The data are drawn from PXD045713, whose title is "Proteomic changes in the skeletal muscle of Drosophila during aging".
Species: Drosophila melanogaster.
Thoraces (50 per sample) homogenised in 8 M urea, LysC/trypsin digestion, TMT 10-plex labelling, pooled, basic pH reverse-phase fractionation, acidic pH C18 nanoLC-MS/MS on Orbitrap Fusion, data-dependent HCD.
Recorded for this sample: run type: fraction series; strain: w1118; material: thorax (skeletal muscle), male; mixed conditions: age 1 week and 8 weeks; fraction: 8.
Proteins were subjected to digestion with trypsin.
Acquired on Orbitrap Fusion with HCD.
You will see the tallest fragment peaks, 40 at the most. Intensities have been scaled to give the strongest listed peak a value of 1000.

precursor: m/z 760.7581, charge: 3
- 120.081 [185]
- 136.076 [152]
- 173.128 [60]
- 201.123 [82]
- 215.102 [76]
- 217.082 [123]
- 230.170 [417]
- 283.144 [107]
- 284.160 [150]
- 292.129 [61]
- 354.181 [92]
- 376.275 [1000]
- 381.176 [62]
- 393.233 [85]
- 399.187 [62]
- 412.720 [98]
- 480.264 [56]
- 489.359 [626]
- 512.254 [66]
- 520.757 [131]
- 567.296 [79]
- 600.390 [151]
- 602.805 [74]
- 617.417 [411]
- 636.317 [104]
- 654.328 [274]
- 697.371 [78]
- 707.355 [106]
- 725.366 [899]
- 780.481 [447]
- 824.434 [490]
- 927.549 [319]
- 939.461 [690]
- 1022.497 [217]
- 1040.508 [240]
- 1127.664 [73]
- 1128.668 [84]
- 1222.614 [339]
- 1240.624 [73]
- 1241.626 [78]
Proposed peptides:
1) (tmt)-YSSSAVDTLSIFYQIK(tmt): 0.99
PTMs: a TMT 6/10/11-plex tag on the N-terminus and a TMT 6/10/11-plex tag on K16
Monoisotopic mass: 2279.2455 Da
Error: +3.1 ppm
Share of listed intensity explained: 91%
Protein's organism: Drosophila melanogaster
Observed mass: 2279.252 Da
Stretches of unproven order: none
Assigned peaks:
* 120.081 = immonium F
* 136.076 = immonium Y
* 173.128 = LS-CO internal
* 201.123 = LS internal
* 215.102 = VD internal
* 217.082 = DT internal
* 230.170 = cleaved tag
* 292.129 = YQ internal
* 376.275 = y1
* 393.233 = b1
* 480.264 = b2
* 489.359 = y2
* 567.296 = b3
* 600.390 = y3-NH3
* 617.417 = y3
* 636.317 = b4-H2O
* 654.328 = b4
* 697.371 = a5
* 707.355 = b5-H2O
* 725.366 = b5
* 780.481 = y4
* 824.434 = b6
* 927.549 = y5
* 939.461 = b7
* 1022.497 = b8-H2O
* 1040.508 = b8
* 1127.664 = y7
* 1128.668 = y7 M+1
* 1222.614 = b10-H2O
* 1240.624 = b10
* 1241.626 = b10 M+1